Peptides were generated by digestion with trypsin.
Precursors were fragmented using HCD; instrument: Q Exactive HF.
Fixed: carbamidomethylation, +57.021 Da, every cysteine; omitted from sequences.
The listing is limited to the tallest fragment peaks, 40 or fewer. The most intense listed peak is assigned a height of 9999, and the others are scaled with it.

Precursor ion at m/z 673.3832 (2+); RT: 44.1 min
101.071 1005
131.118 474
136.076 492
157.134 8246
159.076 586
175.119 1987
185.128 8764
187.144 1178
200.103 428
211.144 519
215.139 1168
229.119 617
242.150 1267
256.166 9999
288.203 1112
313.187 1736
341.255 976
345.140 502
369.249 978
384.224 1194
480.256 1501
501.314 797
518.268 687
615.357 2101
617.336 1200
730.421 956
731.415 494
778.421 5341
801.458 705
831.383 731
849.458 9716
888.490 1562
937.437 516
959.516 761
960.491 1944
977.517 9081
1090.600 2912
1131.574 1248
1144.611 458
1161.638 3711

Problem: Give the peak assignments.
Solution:
* 101.071 = Q immonium
* 136.076 = Y immonium
* 157.134 = a2
* 175.119 = y1
* 185.128 = b2
* 200.103 = int. QA
* 242.150 = int. LQ
* 256.166 = b3
* 288.203 = y2
* 313.187 = int. ALQ
* 341.255 = a4
* 369.249 = b4
* 384.224 = int. ALQA
* 501.314 = y4
* 615.357 = y5
* 731.415 = b7
* 778.421 = y6
* 849.458 = y7
* 960.491 = y8-NH3
* 977.517 = y8
* 1090.600 = y9
* 1144.611 = y10-NH3
* 1161.638 = y10

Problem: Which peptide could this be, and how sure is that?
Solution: AIALQAYNNVLR (99%)

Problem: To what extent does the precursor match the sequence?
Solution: Since the calculated m/z is 673.3830, the error works out to +0.3 ppm.